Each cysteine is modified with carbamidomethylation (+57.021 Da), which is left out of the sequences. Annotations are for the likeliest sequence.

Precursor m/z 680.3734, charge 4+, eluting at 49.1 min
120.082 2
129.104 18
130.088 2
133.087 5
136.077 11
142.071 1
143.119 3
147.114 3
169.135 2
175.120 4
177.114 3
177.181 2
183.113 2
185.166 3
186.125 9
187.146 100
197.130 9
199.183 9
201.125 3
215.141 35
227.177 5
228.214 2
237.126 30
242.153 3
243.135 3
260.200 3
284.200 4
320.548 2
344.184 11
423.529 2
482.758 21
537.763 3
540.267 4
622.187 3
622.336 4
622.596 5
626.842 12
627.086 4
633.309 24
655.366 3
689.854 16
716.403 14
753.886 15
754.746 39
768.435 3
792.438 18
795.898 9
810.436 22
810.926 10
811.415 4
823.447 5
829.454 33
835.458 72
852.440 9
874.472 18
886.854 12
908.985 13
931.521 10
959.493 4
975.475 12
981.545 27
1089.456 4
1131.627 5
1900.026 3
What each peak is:
y1: 175.120
y8^2: 482.758
y9^2: 540.267
y10^2: 633.309
y11^2: 689.854
y12^2: 753.886
y13^2: 810.436
y14^2: 874.472
y16^2: 981.545
y18^3: 716.403
y19^2: 1131.627
y19^3: 754.746
y20^3: 792.438
y21^3: 835.458
y21^4: 626.842
b2: 215.141
b3: 344.184
b2-H2O: 197.130
a2: 187.146
int(GK): 186.125
int(LQ): 242.153
int(IE): 243.135
F immonium: 120.082
Rank 1: TIELDGKTIKLQIWDTAGQERFR 99%
Modified residues: none | Elemental formula: C121H196N34O37 | Monoisotopic mass: 2717.4501 Da | Matched intensity: 64% | Measured neutral mass: 2717.464 Da | Order not fixed by the main ion series: T1-I2, G6-K7, T8-I9, T16-F22

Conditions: The material is from Homo sapiens. enzyme=trypsin. Fragmentation by HCD.